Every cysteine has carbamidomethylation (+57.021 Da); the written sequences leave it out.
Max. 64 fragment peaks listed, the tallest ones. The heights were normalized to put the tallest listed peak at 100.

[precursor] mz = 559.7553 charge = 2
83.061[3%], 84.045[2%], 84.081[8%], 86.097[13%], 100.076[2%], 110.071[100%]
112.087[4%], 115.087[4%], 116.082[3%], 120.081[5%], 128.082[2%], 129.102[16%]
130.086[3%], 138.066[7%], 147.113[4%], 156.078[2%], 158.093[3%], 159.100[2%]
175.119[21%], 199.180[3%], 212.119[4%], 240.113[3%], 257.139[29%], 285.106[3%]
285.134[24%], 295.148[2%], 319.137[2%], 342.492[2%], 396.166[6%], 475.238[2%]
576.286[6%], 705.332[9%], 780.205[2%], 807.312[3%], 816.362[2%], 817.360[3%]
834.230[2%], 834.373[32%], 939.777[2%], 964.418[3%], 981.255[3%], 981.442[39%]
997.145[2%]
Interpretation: HFEETYHR
Estimated probability: 99%
Mods: none; Chemical formula: C50H67N15O15; Share of listed intensity explained: 74%; Taxon: Pseudoramibacter alactolyticus
Identified fragments: imm E-H2O 84.045, imm H 110.071, imm R-NH3 112.087, imm F 120.081, y1-NH3 158.093, y1 175.119, a2 257.139, b2 285.134, y2-NH3 295.148, b3-H2O 396.166, y3 475.238, y4 576.286, y5 705.332, y6-H2O 816.362, y6 834.373, y7-NH3 964.418, y7 981.442

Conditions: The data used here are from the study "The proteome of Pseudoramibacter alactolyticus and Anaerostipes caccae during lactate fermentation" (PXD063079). Species in the dataset: Anaerostipes caccae and Pseudoramibacter alactolyticus. Recorded for this sample: material: cells; time: mid-exponential phase. Digest: trypsin. Data were collected with HCD fragmentation on Q Exactive.